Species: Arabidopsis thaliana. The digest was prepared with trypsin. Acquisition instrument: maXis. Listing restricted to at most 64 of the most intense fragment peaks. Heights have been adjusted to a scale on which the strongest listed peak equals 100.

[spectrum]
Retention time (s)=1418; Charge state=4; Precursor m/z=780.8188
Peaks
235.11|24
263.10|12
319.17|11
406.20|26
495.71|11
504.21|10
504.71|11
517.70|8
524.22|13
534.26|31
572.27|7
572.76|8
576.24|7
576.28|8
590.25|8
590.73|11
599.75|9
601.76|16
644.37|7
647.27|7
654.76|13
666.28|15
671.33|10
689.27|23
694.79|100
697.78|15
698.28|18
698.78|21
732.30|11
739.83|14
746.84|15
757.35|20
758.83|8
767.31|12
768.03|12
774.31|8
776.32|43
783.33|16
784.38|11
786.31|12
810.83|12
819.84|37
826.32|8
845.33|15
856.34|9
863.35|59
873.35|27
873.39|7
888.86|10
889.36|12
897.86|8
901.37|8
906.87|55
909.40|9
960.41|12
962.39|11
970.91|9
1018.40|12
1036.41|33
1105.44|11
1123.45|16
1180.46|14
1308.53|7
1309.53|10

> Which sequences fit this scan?
DFSGQHNSYSGQSSSYGEQNSDSHQSSGR, firm

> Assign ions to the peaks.
ion	m/z
a2	235.11
b2	263.10
y3	319.17
y4	406.20
y5	534.26
b11++	590.73
y11++	601.76
b12++	654.76
y12++	666.28
y6	671.33
b13-H2O++	689.27
y13++	694.79
b13++	698.28
b13++ iso1	698.78
y14-H2O++	767.31
y14++	776.32
b7	786.31
y15-H2O++	810.83
y15++	819.84
y8-NH3	856.34
y16++	863.35
b8	873.35
y8	873.39
y17-H2O++	897.86
y17++	906.87
y9	960.41
y18-NH3++	962.39
y18++	970.91
b9-H2O	1018.40
b9	1036.41
b10-H2O	1105.44
b10	1123.45
b11	1180.46
b12	1308.53
b12 iso1	1309.53